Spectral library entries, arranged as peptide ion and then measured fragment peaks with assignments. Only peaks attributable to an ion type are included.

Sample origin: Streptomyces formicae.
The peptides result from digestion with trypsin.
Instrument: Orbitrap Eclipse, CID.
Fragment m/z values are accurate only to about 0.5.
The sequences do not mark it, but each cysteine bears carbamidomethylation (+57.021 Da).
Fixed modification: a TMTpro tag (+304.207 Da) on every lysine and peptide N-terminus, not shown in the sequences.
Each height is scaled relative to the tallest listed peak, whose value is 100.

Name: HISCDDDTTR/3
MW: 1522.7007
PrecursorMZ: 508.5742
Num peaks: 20
175.08 8 y1
221.65 13 b1++
278.14 14 b2++
321.68 32 b3++
377.20 24 y3
442.27 100 b1
443.22 20 b1 isotope
459.65 28 b5++
485.18 23 y8++
502.88 36 precursor-H2O+++
541.75 13 y9++
555.29 17 b2
556.26 6 b2 isotope
574.21 24 b7++
607.23 10 y5
642.48 9 b3
722.23 12 y6
882.35 24 y7
969.37 31 y8
970.37 19 y8 isotope
Posterior probability: 99%